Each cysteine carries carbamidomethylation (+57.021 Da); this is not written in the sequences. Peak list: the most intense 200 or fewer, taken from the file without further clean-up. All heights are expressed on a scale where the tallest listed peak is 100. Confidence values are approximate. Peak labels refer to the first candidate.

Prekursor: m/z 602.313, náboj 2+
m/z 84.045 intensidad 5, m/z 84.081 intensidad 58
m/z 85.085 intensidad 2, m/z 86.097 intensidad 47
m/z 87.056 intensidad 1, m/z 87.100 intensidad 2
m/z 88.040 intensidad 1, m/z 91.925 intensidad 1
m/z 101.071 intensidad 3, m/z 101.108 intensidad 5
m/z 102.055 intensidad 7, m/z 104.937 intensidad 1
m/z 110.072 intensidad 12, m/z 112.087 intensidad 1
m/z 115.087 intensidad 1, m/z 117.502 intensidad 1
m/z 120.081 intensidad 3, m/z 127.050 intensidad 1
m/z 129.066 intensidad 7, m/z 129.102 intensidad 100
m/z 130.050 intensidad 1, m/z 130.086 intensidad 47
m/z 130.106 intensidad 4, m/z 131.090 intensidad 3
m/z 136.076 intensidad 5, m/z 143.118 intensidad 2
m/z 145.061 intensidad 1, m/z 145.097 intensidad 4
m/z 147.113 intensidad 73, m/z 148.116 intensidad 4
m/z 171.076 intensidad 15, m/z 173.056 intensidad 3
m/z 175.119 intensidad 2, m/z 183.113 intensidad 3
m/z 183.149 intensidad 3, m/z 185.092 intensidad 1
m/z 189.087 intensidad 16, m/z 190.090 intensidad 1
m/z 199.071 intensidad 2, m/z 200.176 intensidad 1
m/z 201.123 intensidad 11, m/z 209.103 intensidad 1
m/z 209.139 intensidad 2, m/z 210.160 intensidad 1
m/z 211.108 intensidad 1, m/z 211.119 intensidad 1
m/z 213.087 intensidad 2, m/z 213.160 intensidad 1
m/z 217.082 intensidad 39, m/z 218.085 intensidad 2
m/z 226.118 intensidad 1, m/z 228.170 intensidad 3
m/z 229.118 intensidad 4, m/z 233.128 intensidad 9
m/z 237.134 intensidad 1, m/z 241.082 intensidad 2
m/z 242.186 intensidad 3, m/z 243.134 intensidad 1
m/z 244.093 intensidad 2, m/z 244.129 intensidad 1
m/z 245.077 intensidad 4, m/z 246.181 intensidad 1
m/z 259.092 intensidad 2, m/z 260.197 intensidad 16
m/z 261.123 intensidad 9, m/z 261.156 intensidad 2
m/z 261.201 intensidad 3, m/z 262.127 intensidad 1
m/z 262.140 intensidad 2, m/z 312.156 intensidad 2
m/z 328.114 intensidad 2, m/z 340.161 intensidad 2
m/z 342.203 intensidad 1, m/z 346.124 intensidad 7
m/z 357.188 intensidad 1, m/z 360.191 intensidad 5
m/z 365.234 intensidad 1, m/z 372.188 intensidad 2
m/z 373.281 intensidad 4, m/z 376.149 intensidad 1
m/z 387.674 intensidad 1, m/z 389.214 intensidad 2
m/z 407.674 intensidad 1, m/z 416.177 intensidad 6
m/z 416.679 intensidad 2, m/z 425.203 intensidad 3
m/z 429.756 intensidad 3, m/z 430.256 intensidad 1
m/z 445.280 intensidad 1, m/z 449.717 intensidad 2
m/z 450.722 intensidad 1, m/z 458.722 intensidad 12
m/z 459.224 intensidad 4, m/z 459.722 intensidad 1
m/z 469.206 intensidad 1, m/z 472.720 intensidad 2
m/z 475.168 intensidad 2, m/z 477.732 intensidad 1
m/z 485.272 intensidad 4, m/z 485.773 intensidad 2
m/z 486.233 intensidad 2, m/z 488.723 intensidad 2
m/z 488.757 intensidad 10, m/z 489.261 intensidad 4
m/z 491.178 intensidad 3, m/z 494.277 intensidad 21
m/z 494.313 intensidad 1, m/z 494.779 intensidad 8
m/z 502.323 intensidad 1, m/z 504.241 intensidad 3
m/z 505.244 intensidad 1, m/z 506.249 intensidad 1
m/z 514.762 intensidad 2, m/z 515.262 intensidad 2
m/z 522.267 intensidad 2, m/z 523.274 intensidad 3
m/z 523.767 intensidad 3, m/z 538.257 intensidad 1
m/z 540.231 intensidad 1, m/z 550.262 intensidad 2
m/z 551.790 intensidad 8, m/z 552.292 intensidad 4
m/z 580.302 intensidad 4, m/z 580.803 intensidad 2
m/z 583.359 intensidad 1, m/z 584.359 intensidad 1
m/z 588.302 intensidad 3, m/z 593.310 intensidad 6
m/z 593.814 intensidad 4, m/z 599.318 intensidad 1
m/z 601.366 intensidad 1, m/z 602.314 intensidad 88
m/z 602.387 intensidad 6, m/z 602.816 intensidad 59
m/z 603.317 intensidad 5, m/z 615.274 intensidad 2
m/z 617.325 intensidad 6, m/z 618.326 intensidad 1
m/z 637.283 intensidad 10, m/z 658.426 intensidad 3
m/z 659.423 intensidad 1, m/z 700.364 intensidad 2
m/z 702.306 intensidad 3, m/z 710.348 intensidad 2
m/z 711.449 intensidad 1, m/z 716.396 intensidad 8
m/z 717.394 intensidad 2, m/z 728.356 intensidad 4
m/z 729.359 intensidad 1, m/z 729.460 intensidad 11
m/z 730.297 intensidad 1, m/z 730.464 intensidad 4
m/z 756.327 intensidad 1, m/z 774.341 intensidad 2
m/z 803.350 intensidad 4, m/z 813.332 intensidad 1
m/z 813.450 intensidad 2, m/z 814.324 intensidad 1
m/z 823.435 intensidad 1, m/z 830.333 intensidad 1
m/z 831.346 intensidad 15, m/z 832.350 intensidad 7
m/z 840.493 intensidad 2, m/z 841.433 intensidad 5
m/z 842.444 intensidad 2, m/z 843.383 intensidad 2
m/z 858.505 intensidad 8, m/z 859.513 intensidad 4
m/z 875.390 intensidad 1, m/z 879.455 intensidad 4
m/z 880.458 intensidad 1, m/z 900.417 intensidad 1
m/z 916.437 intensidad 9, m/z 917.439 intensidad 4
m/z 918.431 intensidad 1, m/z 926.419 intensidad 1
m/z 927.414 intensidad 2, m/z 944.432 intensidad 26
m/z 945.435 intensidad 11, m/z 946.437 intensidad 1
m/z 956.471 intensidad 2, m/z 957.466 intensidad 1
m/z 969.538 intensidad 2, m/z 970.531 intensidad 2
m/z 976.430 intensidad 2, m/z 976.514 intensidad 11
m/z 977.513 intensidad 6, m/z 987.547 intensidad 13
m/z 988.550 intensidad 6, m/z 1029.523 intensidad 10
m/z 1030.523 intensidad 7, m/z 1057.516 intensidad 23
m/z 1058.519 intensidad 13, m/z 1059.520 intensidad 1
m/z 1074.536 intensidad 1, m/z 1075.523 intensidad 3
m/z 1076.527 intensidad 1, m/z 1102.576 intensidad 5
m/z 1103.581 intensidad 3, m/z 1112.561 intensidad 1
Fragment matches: E-H2O immonium 84.045 | K-NH3 immonium 84.081 | K-NH3 immonium 13C 85.085 | L/I immonium 86.097 | L/I immonium 13C 87.100 | D immonium 88.040 | K immonium 101.108 | E immonium 102.055 | R-NH3 immonium 112.087 | y1-H2O 129.102 | y1-NH3 130.086 | y1-H2O 13C 130.106 | y1-NH3 13C 131.090 | y1 147.113 | y1 13C 148.116 | a2 189.087 | a2 13C 190.090 | b2-H2O 199.071 | b2 217.082 | b2 13C 218.085 | internal-EE-H2O 241.082 | y2-H2O 242.186 | internal-EL 243.134 | internal-DE 245.077 | internal-EE 259.092 | y2 260.197 | y2 13C 261.201 | b3-H2O 328.114 | b3 346.124 | internal-EAR 357.188 | y6^2+ 365.234 | y3 373.281 | b7^2+ 416.177 | b7^2+ 13C 416.679 | y7^2+ 429.756 | y7^2+ 13C 430.256 | b8^2+ 472.720 | b4 475.168 | y8-H2O^2+ 485.272 | y8-H2O^2+ 13C 485.773 | internal-EEAR 486.233 | y8^2+ 494.277 | y8^2+ 13C 494.779 | y4 502.323 | y9^2+ 551.790 | y9^2+ 13C 552.292 | precursor-H2O^2+ 593.310 | precursor-H2O^2+ 13C 593.814 | precursor^2+ 602.314 | precursor^2+ 13C 602.816 | precursor^2+ 13C2 603.317 | y5 658.426 | y5 13C 659.423 | b6 702.306 | y6-H2O 711.449 | y6 729.460 | y6 13C 730.464 | a7 803.350 | b7-H2O 813.332 | b7-NH3 814.324 | b7 831.346 | b7 13C 832.350 | y7-H2O 840.493 | y7 858.505 | y7 13C 859.513 | a8 916.437 | a8 13C 917.439 | b8-H2O 926.419 | b8-NH3 927.414 | b8 944.432 | b8 13C 945.435 | b8 13C2 946.437 | y8-H2O 969.538 | y8 987.547 | y8 13C 988.550 | a9 1029.523 | a9 13C 1030.523 | b9 1057.516 | b9 13C 1058.519 | b9 13C2 1059.520 | y9 1102.576 | y9 13C 1103.581
Peptide call: TDEEARELLK
Est. probability: 99%
Mods: none
Calculated mass: 1202.6143 Da
Share of listed intensity explained: 74%
Cleavages seen: 9 of 9
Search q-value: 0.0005
Stretches of unproven order: none
Likely interfering peptide: KVPYVIDQNK/2 at m/z 602.34, with b2 228.170 | y2 261.156 | y3 389.214 | y4 504.241 | y5 617.325 | y6 716.396 | y7 879.455 | y8 976.514

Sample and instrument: Recorded for this sample: organism: SEM1b microbial consortium (Ruminiclostridium thermocellum, Coprothermobacter proteolyticus, Methanothermobacter thermautotrophicus and others); material: cells from culture; medium: spruce cellulose medium; time: 13 h. Proteins were cut into peptides with trypsin. Fragmentation was carried out by HCD, with Q Exactive as the instrument.